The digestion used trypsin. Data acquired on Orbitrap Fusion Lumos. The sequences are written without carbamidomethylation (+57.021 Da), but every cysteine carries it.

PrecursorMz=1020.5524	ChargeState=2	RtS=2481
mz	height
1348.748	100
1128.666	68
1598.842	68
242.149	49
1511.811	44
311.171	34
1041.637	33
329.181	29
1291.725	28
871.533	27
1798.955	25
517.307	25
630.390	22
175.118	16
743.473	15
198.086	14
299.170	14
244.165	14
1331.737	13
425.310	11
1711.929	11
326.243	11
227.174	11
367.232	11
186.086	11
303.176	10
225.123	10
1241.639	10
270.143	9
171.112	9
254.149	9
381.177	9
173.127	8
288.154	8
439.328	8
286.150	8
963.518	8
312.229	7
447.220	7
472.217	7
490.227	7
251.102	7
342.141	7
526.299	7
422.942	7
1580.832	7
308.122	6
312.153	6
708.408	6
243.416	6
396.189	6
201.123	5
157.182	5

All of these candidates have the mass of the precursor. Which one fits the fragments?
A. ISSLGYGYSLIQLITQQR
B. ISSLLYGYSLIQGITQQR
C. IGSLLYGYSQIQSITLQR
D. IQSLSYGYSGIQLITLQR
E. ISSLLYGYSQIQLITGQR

D = IQSLSYGYSGIQLITLQR.

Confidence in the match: very high
Assignments: 175.118 y1 | 303.176 y2 | 517.307 y4 | 630.390 y5 | 743.473 y6 | 871.533 y7 | 1041.637 y9 | 1128.666 y10 | 1291.725 y11 | 1348.748 y12 | 1511.811 y13 | 1598.842 y14 | 1711.929 y15 | 1798.955 y16 | 242.149 b2 | 329.181 b3 | 286.150 y2-NH3 | 1580.832 y14-H2O | 225.123 b2-NH3 | 311.171 b3-H2O | 312.153 b3-NH3 | 171.112 int. GI | 173.127 int. SL-CO | 201.123 int. SL | 227.174 int. LI | 251.102 int. SY | 270.143 int. SLS-H2O | 288.154 int. SLS | 299.170 int. GIQ | 308.122 int. SYG